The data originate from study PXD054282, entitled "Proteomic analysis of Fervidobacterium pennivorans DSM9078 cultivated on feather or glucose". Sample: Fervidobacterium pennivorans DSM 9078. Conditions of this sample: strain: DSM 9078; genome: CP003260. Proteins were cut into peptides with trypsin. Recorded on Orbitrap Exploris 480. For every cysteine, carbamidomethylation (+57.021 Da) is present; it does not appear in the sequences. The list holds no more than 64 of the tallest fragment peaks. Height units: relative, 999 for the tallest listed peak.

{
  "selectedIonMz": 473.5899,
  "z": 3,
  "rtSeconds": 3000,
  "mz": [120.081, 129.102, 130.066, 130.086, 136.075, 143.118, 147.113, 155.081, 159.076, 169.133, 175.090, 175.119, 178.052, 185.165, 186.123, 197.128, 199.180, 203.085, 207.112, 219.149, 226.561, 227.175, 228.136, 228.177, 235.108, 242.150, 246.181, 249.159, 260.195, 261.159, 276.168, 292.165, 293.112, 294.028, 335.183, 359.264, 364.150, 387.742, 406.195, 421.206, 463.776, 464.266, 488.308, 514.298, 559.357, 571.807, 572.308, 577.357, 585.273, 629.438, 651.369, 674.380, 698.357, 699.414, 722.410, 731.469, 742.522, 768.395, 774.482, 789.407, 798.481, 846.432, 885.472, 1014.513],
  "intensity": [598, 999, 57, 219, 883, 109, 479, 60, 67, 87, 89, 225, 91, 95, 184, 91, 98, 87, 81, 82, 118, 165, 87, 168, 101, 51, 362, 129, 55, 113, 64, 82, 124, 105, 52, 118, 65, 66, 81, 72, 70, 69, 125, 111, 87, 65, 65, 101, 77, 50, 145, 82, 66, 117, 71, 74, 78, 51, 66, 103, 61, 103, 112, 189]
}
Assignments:
- 147.113: y1
- 246.181: y2
- 359.264: y3
- 488.308: y4
- 651.369: y5
- 722.410: y6
- 885.472: y7
- 1014.513: y8
- 571.807: y9(2+)
- 768.395: b6
- 129.102: y1-H2O
- 130.086: y1-NH3
- 249.159: a2
- 364.150: internal-EYA
- 406.195: internal-YEL
- 421.206: internal-YKE
- 136.075: imm(Y)
- 572.308: y9(2+) 13C
First choice: LYKEYAYELVK (99%)
PTMs: none | Elemental formula: C69H103N13O19 | Intensity explained: 47% | Cleavages seen: 9 of 10 | Source protein: Glutamate--tRNA ligase (gltX, H9UC47) | Position in protein: 88-98 | Precursor neutral mass: 1417.748 Da | Order taken from the database: L1-Y2